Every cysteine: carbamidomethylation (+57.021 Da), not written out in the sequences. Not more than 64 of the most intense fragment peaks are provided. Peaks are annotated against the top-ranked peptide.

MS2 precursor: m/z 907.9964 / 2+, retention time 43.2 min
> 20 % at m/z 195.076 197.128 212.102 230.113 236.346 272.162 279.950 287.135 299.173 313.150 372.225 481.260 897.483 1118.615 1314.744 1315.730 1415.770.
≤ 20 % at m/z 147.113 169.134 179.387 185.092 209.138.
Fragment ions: 287.14 = b3 | 230.11 = b2 | 1118.62 = y11 | 1415.77 = y14 | 197.13 = internal-PV | 272.16 = internal-GLT | 299.17 = internal-QGL | 212.10 = b2-H2O | 147.11 = y1 | 169.13 = internal-PV-CO
ID: TQGLTPVTTEQGLAVATK (high)
Precursor error: -0.2 ppm | Share of listed intensity explained: 53% | Bonds covered: 5 of 17 | Neutral mass: 1813.978 Da

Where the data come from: This sample is of Madurella mycetomatis origin. The sample: strain: MM55; material: mycelia; treatment: iron limitation; time: 7 days; medium: iron-deplete yeast nitrogen base with glucose and glutamine, pH 6.5; extract: SDS lysate, FASP tryptic digest. The sample was digested using trypsin. The fragmentation method was HCD, and the measurements were made on Q Exactive.